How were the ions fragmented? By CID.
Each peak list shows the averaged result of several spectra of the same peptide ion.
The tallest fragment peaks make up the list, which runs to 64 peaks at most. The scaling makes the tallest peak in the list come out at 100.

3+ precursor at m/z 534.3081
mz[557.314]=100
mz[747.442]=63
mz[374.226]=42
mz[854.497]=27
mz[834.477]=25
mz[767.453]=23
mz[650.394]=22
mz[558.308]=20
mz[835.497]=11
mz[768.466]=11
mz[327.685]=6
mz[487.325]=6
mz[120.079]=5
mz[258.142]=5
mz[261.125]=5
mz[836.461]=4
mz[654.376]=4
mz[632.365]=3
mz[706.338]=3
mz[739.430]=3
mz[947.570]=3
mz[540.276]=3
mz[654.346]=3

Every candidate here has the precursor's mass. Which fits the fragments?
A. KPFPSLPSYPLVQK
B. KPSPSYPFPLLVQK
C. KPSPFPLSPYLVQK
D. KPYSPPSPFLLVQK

C, that is, KPSPFPLSPYLVQK. Matched b and y fragment ions: 7 for A, 2 for B, 10 for C and 2 for D.

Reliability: 99%
Ion assignments:
| m/z | ion |
|---|---|
| 120.08 | immonium F |
| 258.14 | y2-NH3 |
| 261.13 | internal-PY |
| 327.69 | b6++ |
| 374.23 | y6++ |
| 487.33 | y4 |
| 540.28 | b5-NH3 |
| 557.31 | b5 |
| 558.31 | b5 isotope |
| 650.39 | y5 |
| 654.38 | b6 |
| 747.44 | y6 |
| 767.45 | b7 |
| 768.47 | b7 isotope |
| 834.48 | y7 |
| 836.46 | b8-H2O |
| 854.50 | b8 |
| 947.57 | y8 |